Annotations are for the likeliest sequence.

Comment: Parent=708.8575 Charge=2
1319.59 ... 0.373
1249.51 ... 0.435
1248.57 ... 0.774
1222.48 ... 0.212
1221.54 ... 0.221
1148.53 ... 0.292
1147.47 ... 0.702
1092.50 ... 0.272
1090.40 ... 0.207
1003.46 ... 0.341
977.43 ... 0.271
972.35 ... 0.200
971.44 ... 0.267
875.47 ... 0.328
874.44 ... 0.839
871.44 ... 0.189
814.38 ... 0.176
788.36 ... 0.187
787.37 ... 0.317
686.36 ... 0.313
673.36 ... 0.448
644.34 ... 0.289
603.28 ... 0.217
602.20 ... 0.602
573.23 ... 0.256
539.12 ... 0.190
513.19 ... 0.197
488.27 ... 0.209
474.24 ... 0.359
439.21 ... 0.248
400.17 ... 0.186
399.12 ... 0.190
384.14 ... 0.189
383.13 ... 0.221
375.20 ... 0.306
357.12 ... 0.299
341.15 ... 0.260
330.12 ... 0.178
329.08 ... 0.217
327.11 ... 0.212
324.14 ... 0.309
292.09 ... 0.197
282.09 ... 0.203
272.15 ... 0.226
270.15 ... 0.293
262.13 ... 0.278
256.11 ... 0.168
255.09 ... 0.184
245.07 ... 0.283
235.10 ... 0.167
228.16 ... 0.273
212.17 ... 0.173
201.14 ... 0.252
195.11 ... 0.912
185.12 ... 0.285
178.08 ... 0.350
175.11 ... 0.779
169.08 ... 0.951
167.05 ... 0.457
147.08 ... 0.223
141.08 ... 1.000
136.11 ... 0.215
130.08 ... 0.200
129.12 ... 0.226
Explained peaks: [(175.11, "y1"), (262.13, "y2"), (375.20, "y3"), (474.24, "y4"), (602.20, "y6"), (673.36, "y7"), (787.37, "y8"), (874.44, "y9"), (1003.46, "y10"), (1090.40, "y11"), (1147.47, "y12"), (1248.57, "y13"), (1319.59, "y14"), (169.08, "b2"), (270.15, "b3"), (327.11, "b4"), (245.07, "y2-NH3"), (357.12, "y3-H2O"), (141.08, "a2"), (603.28, "y6 isotope"), (788.36, "y8 isotope"), (875.47, "y9 isotope"), (1148.53, "y12 isotope"), (1249.51, "y13 isotope")]
Leading candidate: PATGSESNAGAVISR
ID confidence: confident
Runners-up: none close
Modified residues: none | Formula: C57H97N19O23 | Calculated monoisotopic mass: 1415.7005 Da | Precursor error: -0.0 ppm | Matched intensity: 52% | Species: Escherichia coli | Measured neutral mass: 1415.700 Da

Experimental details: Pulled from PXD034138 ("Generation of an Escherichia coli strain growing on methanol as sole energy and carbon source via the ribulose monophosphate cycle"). Material from Escherichia coli was analysed. Digest: trypsin. The mass spectrometer was Orbitrap Fusion Lumos. The fragment scans are low resolution (about ±0.5 m/z).